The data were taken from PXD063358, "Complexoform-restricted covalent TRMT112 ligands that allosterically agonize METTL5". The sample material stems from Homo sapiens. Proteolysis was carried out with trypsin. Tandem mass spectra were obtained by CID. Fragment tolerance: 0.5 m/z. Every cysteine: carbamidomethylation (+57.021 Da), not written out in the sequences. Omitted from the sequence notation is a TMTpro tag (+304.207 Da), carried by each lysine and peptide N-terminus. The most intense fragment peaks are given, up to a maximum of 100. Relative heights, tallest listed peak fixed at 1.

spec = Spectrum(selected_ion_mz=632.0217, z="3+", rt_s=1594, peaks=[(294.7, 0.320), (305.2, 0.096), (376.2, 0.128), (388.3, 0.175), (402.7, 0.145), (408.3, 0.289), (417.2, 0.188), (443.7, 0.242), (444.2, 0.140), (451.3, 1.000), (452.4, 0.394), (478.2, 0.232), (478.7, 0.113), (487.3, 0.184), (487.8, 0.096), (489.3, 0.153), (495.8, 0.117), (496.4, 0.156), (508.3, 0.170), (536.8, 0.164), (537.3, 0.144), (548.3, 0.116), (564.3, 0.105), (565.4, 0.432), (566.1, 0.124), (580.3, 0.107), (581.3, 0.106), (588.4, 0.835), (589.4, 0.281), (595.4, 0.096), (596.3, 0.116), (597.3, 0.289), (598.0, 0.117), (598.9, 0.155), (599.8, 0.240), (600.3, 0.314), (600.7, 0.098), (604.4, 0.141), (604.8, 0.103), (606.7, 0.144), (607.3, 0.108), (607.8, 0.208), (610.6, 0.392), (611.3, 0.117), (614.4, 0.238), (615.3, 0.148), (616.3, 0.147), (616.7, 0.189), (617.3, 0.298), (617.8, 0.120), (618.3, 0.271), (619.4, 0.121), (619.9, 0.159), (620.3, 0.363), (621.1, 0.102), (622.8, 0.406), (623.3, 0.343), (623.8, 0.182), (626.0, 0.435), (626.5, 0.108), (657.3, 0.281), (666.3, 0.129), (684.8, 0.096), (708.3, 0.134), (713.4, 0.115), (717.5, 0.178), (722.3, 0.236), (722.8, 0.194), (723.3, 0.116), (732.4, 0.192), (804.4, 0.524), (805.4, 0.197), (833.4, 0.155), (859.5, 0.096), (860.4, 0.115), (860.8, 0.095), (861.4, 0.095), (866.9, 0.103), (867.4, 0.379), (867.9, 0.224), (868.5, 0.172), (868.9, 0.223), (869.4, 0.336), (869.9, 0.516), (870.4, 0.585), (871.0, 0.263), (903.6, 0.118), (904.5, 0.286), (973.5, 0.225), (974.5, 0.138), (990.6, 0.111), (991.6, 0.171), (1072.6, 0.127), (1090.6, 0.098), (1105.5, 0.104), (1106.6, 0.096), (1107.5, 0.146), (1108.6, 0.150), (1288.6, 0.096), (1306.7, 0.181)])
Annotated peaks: 294.7 is y2(2+) | 376.2 is b1 | 451.3 is y1 | 452.4 is y1 13C | 489.3 is b2 | 495.8 is y6(2+) | 588.4 is y2 | 626.0 is precursor-H2O(3+) | 717.5 is y3 | 722.3 is b11(2+) | 732.4 is b4 | 804.4 is y4 | 805.4 is y4 13C | 833.4 is b5 | 903.6 is y5 | 904.5 is b6 | 973.5 is b7-H2O or y6-NH3 | 990.6 is y6 | 991.6 is b7 | 1090.6 is b8 | 1288.6 is b10-H2O | 1306.7 is b10
Top hit: AIENTASVSEHK
Probability: 0.99
Modifications: only the fixed ones | Theoretical neutral mass: 1893.0453 Da | Precursor mass error: -1.1 ppm | Matched intensity: 30% | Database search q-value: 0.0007 | From protein: Fanconi anemia group D2 protein (FANCD2, Q9BXW9) | Species: Homo sapiens